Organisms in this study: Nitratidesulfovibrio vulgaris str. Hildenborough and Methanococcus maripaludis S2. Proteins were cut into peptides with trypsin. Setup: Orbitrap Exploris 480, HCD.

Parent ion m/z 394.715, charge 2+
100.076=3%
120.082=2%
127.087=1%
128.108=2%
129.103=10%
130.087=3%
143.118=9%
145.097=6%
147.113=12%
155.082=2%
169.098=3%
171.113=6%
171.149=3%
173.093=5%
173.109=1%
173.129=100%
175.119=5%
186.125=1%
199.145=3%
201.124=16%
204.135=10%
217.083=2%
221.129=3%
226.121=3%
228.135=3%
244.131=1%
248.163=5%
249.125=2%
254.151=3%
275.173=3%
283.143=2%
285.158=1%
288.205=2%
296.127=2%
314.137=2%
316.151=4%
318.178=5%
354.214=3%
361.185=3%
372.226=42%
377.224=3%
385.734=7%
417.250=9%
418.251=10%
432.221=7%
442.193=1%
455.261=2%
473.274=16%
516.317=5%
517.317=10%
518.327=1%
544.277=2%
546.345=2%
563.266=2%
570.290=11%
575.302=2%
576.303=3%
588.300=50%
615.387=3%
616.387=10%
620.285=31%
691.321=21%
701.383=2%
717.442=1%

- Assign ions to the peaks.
  y1 +K at 147.113 | y2 +G at 204.135 | y3 +A at 275.173 | y4 +P at 372.226 | y5 +T at 473.274 | y6 +D at 588.300 | y7 +L at 701.383 | b2 +SL at 201.124 | b3 +D at 316.151 | y1-H2O at 129.103 | y1-NH3 at 130.087 | y2-H2O at 186.125 | y4-H2O at 354.214 | y5-H2O at 455.261 | y5-H2O^2+ at 228.135 | y6-H2O at 570.290 | a2 at 173.129 | int. PA at 169.098 | int. DT at 217.083 | int. PAG at 226.121 | int. DTP-H2O at 296.127 | int. DTP at 314.137

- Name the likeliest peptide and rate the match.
  SLDTPAGK
Confidence: high
Probably mixed in: VAGMAGER, 2+, precursor 395.70. Ions: b2 at 171.113 | y1 at 175.119 | y3 at 361.185 | y4 at 432.221 | y5 at 563.266 | y6 at 620.285 | y7 at 691.321